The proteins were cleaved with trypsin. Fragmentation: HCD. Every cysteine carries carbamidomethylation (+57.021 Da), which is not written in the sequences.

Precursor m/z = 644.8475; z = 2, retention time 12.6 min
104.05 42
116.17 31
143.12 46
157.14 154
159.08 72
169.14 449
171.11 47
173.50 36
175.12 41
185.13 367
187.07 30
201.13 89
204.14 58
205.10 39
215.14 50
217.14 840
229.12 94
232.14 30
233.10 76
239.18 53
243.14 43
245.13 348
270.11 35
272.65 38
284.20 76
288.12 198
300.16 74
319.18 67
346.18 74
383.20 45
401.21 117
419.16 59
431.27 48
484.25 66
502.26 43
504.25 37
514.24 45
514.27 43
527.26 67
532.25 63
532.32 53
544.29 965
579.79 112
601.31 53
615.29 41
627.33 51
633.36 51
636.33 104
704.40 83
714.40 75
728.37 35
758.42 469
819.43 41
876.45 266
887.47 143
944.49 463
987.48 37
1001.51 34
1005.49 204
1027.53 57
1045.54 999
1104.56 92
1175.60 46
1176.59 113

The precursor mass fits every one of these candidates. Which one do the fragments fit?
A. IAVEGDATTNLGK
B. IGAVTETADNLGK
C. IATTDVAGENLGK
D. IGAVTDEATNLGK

Select A (IAVEGDATTNLGK).

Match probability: 99%
Labelled peaks:
| m/z | ion |
|---|---|
| 157.14 | a2 |
| 185.13 | b2 |
| 204.14 | y2 |
| 270.11 | int DAT-H2O |
| 284.20 | b3 |
| 288.12 | int DAT |
| 300.16 | int AVE |
| 431.27 | y4 |
| 532.32 | y5 |
| 579.79 | y12-NH3²⁺ |
| 633.36 | y6 |
| 636.33 | parent-NH3²⁺ |
| 704.40 | y7 |
| 819.43 | y8 |
| 876.45 | y9 |
| 987.48 | y10-H2O |
| 1005.49 | y10 |
| 1104.56 | y11 |
| 1175.60 | y12 |